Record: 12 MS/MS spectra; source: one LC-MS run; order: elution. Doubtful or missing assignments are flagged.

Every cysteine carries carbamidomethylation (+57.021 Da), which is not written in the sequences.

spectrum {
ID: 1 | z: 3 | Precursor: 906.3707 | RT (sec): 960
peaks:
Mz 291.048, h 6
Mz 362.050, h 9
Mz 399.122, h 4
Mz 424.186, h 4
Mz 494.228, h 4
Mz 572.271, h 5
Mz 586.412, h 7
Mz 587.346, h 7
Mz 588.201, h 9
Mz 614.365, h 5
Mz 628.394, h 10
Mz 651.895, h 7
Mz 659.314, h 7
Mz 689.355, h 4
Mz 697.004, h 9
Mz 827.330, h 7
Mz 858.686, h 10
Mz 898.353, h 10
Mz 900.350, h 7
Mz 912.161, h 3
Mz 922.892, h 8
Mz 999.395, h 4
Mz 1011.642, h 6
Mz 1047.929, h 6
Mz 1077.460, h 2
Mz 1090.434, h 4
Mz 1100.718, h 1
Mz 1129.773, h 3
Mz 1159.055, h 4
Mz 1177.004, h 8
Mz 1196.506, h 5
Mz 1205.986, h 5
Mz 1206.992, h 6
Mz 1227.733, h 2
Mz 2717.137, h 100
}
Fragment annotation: none
Likeliest peptide: unassigned

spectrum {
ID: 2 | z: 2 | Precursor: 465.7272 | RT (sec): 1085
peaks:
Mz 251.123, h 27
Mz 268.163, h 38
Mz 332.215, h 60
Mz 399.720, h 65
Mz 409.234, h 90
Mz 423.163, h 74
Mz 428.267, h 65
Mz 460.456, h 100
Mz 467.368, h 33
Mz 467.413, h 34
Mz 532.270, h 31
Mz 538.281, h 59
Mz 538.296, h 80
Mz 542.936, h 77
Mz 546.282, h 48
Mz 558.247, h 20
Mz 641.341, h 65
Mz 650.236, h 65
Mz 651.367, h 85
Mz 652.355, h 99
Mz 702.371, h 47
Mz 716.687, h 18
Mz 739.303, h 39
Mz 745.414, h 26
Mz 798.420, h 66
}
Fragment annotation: none
Likeliest peptide: not identified

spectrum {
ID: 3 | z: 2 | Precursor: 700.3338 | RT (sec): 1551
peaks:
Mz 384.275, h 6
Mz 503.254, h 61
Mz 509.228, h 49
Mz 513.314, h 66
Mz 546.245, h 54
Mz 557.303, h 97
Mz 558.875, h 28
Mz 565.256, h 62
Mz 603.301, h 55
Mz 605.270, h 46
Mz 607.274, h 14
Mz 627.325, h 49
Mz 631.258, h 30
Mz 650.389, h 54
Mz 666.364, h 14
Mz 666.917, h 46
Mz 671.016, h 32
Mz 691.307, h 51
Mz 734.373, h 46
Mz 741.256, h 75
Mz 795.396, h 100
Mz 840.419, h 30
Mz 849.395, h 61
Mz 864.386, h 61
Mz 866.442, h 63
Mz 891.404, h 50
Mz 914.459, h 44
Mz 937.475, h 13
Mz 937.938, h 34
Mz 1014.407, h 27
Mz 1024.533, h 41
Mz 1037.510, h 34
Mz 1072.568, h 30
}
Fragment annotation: none
Likeliest peptide: no confident match

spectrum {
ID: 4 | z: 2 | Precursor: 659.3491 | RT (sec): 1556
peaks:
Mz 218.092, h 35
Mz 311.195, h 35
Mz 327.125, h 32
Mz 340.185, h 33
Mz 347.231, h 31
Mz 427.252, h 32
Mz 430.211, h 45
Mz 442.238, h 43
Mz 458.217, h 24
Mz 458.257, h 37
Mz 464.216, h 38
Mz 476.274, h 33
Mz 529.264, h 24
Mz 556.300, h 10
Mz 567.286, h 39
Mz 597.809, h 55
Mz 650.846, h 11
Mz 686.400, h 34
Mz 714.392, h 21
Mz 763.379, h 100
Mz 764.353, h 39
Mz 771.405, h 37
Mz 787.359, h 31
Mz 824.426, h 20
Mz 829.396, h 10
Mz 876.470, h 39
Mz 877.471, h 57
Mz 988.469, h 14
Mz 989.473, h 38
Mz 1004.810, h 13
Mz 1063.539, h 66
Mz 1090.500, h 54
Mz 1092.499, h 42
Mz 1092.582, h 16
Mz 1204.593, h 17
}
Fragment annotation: 347.231: y3+, 476.274: y4+, 763.379: y7+, 876.470: y8+, 567.286: y11++, 1204.593: y12+, 442.238: b5+, 458.257: y4-H2O+, 988.469: y9-NH3+, 824.426: b9-H2O+, 650.846: precursor-NH3++
Likeliest peptide: LAAGELSEAELSK - probable
Mods: none
Theoretical neutral mass: 1316.6824 Da
Precursor error: +1.0 ppm
Protein match: 30S ribosomal protein 3, chloroplastic (CHLRE_02g083950v5, A8I8A3)
Location: 114-126
Species: Chlamydomonas reinhardtii

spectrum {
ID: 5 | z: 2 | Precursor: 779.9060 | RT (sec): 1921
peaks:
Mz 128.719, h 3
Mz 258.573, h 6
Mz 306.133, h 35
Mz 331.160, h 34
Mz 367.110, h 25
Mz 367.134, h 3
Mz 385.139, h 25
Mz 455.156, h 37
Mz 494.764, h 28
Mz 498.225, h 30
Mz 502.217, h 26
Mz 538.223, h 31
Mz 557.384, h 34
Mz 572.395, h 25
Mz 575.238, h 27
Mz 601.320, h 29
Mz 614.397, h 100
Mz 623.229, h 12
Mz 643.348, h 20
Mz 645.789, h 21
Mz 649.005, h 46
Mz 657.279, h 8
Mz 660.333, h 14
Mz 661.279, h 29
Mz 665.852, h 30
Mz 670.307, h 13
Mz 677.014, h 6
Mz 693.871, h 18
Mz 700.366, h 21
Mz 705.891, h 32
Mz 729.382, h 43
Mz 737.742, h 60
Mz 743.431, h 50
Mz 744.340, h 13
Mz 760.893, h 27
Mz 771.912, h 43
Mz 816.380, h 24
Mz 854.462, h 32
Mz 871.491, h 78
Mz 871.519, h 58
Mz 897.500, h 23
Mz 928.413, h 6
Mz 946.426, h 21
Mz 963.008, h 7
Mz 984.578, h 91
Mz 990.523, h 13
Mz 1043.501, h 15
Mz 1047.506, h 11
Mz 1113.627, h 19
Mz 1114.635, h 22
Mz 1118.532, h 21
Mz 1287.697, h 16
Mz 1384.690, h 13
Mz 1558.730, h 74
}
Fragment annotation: 557.384: y5+, 614.397: y6+, 743.431: y7+, 871.491: y8+, 984.578: y9+, 1113.627: y10+, 693.871: y13++, 729.382: y14++, 575.238: b6+, 816.380: b8+, 1384.690: b14+, 854.462: y8-NH3+, 670.307: b7-H2O+, 1114.635: y10+ isotope
Likeliest peptide: TAGESELQEGGLLVR - confident
Mods: none
Theoretical neutral mass: 1557.7999 Da
Precursor error: -1.5 ppm
Protein match: Uncharacterized protein (CHLRE_07g329861v5, A0A2K3DJT7)
Location: 1780-1794
Species: Chlamydomonas reinhardtii

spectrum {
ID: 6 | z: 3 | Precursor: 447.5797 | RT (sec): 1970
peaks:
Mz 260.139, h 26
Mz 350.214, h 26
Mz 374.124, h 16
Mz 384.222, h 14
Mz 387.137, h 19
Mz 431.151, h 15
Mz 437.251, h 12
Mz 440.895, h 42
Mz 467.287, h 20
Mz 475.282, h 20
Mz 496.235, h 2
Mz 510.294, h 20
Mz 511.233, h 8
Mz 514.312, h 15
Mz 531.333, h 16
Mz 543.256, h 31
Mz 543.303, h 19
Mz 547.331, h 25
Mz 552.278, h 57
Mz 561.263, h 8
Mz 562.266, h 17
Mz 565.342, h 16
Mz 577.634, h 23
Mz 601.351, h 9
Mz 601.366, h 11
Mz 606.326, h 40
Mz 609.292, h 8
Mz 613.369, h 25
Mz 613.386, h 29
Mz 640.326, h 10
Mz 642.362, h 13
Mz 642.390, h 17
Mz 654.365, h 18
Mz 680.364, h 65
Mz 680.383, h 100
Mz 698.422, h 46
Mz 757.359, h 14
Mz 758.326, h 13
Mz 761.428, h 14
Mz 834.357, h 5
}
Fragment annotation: none
Likeliest peptide: unidentified

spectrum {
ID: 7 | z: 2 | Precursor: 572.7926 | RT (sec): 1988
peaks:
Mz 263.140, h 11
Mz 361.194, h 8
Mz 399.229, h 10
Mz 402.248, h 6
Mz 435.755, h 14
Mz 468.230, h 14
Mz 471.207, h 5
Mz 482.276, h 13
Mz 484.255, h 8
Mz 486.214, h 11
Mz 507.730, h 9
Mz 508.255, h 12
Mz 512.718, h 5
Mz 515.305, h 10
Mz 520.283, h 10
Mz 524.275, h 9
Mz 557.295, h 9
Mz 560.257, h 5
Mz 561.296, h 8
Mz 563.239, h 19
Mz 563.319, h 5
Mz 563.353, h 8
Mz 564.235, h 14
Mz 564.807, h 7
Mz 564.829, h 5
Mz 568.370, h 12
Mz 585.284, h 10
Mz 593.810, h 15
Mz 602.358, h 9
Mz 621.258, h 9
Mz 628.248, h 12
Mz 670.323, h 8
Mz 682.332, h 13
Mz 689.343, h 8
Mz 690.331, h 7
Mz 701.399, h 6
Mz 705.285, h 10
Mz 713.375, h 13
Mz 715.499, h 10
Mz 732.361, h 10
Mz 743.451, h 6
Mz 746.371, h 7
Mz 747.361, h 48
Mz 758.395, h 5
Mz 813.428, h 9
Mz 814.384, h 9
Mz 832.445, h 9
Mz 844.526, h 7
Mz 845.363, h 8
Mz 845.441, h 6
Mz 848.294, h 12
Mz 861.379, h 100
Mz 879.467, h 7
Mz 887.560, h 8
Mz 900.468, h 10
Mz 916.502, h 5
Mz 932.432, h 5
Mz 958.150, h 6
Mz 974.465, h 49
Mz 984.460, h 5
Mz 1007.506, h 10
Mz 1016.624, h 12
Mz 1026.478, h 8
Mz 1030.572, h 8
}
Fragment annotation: 361.194: y2+, 689.343: y5+, 746.371: y6+, 861.379: y7+, 974.465: y8+, 399.229: b4+, 585.284: b6+, 557.295: a6+
Likeliest peptide: GLLDGEQAWR - likely

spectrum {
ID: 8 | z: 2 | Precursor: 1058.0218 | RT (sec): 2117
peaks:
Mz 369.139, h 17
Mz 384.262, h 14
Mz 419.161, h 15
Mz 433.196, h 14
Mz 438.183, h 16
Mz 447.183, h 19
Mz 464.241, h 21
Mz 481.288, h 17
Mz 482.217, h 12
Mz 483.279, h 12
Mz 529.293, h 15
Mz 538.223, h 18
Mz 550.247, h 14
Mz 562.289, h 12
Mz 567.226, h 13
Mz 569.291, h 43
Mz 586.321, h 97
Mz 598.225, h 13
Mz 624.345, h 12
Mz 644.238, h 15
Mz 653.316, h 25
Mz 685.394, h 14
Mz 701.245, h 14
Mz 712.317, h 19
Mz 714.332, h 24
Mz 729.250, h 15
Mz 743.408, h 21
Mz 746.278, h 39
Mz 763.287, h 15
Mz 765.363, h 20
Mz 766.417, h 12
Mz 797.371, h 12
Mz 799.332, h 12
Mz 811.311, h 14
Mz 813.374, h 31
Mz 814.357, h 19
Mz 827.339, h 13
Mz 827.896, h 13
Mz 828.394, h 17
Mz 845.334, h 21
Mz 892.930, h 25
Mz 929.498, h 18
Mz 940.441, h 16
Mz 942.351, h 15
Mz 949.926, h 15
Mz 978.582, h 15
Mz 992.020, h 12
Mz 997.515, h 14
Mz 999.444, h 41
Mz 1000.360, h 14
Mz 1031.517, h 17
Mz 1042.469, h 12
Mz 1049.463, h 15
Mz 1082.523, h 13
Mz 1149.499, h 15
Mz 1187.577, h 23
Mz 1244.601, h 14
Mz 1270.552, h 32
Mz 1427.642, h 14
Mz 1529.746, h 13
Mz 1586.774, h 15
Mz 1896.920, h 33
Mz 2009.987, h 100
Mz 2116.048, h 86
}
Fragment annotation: none
Likeliest peptide: not identified

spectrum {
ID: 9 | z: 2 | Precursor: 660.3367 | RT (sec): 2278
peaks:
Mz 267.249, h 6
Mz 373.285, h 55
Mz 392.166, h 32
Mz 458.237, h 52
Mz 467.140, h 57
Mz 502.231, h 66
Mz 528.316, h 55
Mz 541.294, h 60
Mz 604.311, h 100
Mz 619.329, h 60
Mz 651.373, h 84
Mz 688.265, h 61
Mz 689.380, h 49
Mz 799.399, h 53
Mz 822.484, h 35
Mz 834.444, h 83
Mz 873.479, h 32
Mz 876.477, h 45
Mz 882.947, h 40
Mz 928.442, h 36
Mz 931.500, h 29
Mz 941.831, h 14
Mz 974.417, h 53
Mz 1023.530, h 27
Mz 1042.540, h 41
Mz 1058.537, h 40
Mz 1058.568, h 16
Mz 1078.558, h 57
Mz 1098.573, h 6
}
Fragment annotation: none
Likeliest peptide: unknown

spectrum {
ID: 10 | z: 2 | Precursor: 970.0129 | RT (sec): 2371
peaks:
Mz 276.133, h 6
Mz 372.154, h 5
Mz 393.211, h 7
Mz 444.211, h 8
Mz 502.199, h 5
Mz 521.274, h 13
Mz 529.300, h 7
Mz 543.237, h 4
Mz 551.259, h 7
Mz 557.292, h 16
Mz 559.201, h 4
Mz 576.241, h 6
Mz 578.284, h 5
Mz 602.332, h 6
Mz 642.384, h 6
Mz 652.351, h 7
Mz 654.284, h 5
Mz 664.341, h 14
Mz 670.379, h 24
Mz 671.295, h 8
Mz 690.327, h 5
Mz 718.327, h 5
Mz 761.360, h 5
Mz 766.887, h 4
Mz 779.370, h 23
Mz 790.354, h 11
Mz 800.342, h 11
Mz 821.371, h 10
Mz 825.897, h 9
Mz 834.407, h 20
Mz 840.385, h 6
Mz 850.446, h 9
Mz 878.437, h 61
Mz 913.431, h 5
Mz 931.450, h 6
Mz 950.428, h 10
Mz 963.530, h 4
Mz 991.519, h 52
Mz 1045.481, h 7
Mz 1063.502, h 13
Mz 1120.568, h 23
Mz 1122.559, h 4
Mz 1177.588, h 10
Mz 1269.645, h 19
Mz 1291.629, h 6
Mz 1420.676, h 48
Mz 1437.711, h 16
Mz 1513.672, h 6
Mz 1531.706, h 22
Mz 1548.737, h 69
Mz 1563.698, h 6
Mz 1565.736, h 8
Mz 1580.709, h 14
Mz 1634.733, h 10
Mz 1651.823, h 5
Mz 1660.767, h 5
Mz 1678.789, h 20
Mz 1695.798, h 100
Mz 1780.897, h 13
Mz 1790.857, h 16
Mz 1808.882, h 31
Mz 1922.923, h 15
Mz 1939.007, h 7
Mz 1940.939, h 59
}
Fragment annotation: 602.332: y7+, 1269.645: y14+, 444.211: b4+, 557.292: b5+, 670.379: b6+, 578.284: y13-NH3++, 529.300: a5+, 642.384: a6+, 1939.007: precursor+
Likeliest peptide: TNEVLIPVAEEAAGAAAGKQ - possible; else MAGYVEKIVEM[Oxidation]VERLR - unlikely
Different peptides fit this precursor.

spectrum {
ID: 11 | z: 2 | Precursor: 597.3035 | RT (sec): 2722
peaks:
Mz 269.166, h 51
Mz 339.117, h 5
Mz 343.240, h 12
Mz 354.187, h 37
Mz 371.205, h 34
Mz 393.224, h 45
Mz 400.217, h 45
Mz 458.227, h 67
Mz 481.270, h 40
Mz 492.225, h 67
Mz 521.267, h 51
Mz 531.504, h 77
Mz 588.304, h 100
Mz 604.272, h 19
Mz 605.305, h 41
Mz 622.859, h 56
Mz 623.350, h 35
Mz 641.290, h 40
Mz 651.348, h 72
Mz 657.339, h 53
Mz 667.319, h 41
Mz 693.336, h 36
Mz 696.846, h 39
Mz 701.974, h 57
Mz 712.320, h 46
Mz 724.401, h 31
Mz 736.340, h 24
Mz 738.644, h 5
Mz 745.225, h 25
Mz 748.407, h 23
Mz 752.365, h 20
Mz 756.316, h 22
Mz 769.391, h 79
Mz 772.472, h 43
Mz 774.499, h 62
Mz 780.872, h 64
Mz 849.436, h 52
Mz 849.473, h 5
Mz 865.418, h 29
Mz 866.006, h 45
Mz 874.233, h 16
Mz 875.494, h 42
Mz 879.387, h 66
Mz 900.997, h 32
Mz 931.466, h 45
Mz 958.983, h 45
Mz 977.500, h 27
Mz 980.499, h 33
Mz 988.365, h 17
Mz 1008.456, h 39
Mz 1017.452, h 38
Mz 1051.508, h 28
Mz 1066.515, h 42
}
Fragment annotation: none
Likeliest peptide: none found

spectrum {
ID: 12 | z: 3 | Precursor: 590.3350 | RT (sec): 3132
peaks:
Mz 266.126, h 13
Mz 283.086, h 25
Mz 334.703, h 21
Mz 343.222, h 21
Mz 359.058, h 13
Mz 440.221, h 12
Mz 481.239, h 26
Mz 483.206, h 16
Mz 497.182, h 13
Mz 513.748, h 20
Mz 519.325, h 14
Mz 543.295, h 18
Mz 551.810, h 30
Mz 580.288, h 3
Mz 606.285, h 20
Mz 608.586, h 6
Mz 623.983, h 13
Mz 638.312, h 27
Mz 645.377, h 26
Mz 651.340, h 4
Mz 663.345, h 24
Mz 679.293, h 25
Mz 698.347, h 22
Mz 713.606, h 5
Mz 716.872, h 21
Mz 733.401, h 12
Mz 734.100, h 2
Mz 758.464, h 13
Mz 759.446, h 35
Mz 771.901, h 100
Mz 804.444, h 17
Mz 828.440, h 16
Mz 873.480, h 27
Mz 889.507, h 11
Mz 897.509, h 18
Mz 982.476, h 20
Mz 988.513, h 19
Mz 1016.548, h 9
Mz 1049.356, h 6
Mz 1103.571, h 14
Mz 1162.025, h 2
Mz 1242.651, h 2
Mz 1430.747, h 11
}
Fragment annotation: none
Likeliest peptide: unidentified

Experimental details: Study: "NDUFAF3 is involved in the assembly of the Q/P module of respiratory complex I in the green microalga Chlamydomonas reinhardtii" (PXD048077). Organism of origin: Chlamydomonas reinhardtii. Recorded for this sample: material: purified mitochondria; extract: immunoprecipitation eluate. Enzymatic digestion was performed using trypsin. MS used: Q Exactive.